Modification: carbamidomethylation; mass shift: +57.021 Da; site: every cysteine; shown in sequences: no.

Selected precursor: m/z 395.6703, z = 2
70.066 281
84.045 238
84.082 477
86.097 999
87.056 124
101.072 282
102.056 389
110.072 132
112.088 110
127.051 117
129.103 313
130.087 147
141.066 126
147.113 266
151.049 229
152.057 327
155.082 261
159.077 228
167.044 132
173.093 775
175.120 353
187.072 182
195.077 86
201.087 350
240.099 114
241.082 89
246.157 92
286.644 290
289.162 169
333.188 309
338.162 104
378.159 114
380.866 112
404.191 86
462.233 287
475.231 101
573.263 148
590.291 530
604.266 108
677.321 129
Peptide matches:
  GEEADGGR [0.90]
Modified residues: none
Elemental formula: C29H47N11O15
Calculated monoisotopic mass: 789.3253 Da
Cleavages seen: 5 of 7
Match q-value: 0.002
Protein: Zinc finger CCHC domain-containing protein 3 (ZCCHC3, Q9NUD5)
Protein's organism: Homo sapiens
Observed mass: 789.326 Da
What each peak is: 102.056 = immonium E | 175.120 = y1 | 84.045 = immonium E-H2O | 159.077 = a2 | 187.072 = b2 | 289.162 = y3 | 112.088 = immonium R-NH3 | 604.266 = y6 | 475.231 = y5 | 404.191 = y4

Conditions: The sample under study is from Homo sapiens. Experimental condition: time: 3 h; method: label-free. Proteins were proteolysed with trypsin. MS2 fragmentation method: HCD.